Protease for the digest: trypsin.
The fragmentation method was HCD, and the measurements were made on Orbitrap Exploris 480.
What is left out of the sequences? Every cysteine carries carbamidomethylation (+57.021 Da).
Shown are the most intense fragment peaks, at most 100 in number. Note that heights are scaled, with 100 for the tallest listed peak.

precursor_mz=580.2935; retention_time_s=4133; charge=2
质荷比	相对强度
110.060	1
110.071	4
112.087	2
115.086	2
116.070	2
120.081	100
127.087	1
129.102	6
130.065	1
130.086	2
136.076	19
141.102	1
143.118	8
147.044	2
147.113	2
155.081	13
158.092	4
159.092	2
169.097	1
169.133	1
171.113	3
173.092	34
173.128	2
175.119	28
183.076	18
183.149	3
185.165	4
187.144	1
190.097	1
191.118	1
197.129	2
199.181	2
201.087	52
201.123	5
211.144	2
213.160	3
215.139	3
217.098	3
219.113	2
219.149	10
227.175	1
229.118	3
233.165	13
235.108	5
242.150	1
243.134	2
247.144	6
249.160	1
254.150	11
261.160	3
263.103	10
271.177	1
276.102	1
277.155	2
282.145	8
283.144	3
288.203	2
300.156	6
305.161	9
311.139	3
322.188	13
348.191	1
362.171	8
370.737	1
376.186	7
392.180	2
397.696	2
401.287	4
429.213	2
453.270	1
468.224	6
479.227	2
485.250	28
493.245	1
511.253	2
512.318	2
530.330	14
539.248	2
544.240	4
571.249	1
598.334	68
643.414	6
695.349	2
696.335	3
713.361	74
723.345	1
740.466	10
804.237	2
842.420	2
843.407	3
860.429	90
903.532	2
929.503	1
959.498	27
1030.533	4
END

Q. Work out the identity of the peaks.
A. 175.119 y1 +R, 322.188 y2 +F, 485.250 y3 +Y, 598.334 y4 +L, 713.361 y5 +D, 860.429 y6 +F, 959.498 y7 +V, 1030.533 y8 +A, 201.087 b2 +EA, 300.156 b3 +V, 158.092 y1-17, 305.161 y2-17, 468.224 y3-17, 695.349 y5-18, 696.335 y5-17, 842.420 y6-18, 843.407 y6-17, 183.076 b2-18, 282.145 b3-18, 429.213 b4-18, 544.240 b5-18, 173.092 a2, 143.118 int AV-28, 171.113 int AV, 201.123 int DL-28, 219.149 int VF-28, 229.118 int DL, 235.108 int FD-28, 247.144 int VF, 249.160 int LY-28, 263.103 int FD, 277.155 int LY, 283.144 int YF-28, 311.139 int YF, 362.171 int VFD, 376.186 int FDL, 392.180 int DLY, 539.248 int FDLY, 112.087 immonium R-17, 120.081 immonium F, 136.076 immonium Y

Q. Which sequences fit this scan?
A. EAVFDLYFR
ID confidence: very strong, 99%
Other candidates: nothing close

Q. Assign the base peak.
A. At m/z 120.081: immonium F, corresponding to the immonium ion of phenylalanine.